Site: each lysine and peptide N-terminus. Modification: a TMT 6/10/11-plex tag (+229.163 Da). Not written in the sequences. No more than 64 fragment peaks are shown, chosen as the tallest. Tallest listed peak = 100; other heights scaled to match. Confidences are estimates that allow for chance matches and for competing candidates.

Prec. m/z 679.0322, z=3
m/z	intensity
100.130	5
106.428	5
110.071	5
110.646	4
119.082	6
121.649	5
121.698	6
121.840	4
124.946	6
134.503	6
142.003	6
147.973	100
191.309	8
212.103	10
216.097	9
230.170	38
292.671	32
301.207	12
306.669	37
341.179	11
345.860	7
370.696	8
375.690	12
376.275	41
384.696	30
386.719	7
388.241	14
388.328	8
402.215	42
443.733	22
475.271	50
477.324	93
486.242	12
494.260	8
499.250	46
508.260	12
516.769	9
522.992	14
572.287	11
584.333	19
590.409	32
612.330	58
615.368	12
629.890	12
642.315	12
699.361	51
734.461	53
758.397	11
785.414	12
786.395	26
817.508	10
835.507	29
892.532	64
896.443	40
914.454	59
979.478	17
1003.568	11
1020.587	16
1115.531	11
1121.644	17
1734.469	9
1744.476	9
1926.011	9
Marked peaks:
y1	376.275
y2	477.324
y3	590.409
y5	734.461
y6	835.507
y7	892.532
y8	1020.587
y9	1121.644
b1	301.207
b2	388.241
b3	475.271
b4	612.330
b4^2+	306.669
b5	699.361
b6	786.395
b7	914.454
b8^2+	508.260
b9^2+	572.287
y8-NH3	1003.568
b5-H2O^2+	341.179
b6-H2O^2+	384.696
b7-H2O	896.443
b8-H2O^2+	499.250
b11-H2O^2+	642.315
a4	584.333
a6	758.397
internal-SQ	216.097
immonium H	110.071
cleaved tag	230.170
Top hit: ASSHSSQTQGTGSITK
P(correct): 99%
Lower-ranked matches: none close
Modified residues: only the fixed ones; Chemical formula: C78[13C]8H145N23[15N]2O31; Calculated mass: 2034.0747 Da; Error: +0.0 ppm; Backbone bonds with an ion: 14 of 15; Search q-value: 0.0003; Precursor neutral mass: 2034.075 Da

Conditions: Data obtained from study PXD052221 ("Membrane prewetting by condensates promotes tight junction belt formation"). Organism(s): Canis lupus familiaris. Recorded for this sample: strain: MDCK-II. The protein sample was treated with trypsin for digestion. Spectrometer: Orbitrap Fusion Lumos.